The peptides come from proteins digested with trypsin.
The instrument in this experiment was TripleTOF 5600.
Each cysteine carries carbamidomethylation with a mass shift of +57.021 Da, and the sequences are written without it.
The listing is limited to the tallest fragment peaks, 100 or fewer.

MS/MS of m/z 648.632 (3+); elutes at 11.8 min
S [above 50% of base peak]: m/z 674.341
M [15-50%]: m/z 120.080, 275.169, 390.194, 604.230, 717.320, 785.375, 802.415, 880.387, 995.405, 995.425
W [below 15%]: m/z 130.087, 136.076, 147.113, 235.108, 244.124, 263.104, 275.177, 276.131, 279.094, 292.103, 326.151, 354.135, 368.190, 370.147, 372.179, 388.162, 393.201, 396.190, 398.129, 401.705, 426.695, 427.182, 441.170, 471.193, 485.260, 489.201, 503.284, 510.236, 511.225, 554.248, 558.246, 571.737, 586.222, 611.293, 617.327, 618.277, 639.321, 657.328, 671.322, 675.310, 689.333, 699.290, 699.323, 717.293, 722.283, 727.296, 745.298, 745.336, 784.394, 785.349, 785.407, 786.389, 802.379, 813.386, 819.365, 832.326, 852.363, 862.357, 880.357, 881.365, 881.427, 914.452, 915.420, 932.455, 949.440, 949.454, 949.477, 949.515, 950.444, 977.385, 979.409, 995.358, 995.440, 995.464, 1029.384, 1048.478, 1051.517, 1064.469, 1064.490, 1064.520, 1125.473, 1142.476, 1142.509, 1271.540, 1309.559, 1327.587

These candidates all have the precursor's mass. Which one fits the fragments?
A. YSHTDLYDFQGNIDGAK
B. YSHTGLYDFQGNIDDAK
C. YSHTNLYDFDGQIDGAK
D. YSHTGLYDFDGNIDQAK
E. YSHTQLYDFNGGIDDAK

A
b and y ion matches: 18 for A, 3 for B, 8 for C, 3 for D and 3 for E.

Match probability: 99%
Ion assignments:
- imm F, 120.080
- y1-NH3, 130.087
- imm Y, 136.076
- y1, 147.113
- int. DF-CO, 235.108
- int. DF, 263.104
- y3, 275.169
- b3-H2O, 370.147
- b3, 388.162
- y4, 390.194
- y8^2+, 401.705
- int. SHTD, 441.170
- b4-H2O, 471.193
- b4, 489.201
- y5, 503.284
- b9^2+, 571.737
- b5-H2O, 586.222
- b5, 604.230
- y6, 617.327
- y7-NH3, 657.328
- y7, 674.341
- b6-H2O, 699.323
- b6, 717.320
- y8-H2O, 784.394
- y8-NH3, 785.375
- y8, 802.415
- b7-H2O, 862.357
- b7, 880.387
- y9-NH3, 932.455
- y9, 949.477
- b8-H2O, 977.385
- b8, 995.405
- y10, 1064.490
- b9, 1142.476
- b11-H2O, 1309.559